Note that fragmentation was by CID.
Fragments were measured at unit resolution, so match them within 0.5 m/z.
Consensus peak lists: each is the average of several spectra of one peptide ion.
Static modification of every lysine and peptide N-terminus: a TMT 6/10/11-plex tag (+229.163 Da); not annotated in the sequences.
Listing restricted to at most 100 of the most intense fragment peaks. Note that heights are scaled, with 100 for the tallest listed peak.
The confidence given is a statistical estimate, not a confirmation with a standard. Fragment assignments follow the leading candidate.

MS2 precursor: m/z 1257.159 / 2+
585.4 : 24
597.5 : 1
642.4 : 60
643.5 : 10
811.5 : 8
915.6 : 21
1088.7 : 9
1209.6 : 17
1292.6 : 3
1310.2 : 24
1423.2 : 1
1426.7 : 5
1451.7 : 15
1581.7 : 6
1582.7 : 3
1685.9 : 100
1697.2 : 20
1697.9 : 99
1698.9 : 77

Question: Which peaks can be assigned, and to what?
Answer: {"y6": 915.6, "y8 +FF": 1209.6, "y12": 1685.9, "b3 +QNL": 585.4, "b4 +G": 642.4, "b7 +WPY": 1088.7, "b10 +DTF": 1451.7, "b12 +FV": 1697.9, "y9-H2O": 1292.6, "b5-NH3": 811.5, "b11-NH3": 1581.7, "b4 M+1": 643.5, "b11-NH3 M+1": 1582.7, "b12 M+1": 1698.9}

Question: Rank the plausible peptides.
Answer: QNLGWPYDTFFVPEDVK
Confidence in the match: firm

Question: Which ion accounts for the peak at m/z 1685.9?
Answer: The peak at m/z 1685.9 is the ion y12, which here means the last 12 residues (PYDTFFVPEDVK), charge 1+.

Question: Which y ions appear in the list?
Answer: y6, y8 and y12.

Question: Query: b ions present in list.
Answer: b3, b4, b7, b10 and b12.

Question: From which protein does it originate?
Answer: Transketolase, chloroplastic (Q7SIC9), residues 289 to 305.